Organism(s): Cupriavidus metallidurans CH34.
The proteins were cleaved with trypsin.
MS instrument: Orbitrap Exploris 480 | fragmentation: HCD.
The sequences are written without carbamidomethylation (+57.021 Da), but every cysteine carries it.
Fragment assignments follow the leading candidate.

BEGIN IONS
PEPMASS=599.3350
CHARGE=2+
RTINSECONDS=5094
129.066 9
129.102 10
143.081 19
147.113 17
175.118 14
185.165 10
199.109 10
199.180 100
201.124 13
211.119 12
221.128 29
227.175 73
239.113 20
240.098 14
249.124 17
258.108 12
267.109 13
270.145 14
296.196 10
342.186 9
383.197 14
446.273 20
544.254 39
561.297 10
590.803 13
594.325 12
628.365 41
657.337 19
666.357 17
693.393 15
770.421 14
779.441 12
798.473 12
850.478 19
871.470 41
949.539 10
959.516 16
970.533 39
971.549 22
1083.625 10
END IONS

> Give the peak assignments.
175.118 y1, 221.128 a2, 249.124 b2, 446.273 y4, 666.357 y6, 779.441 y7, 850.478 y8, 949.539 y9

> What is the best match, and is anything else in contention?
TFVALGYATVR [confident]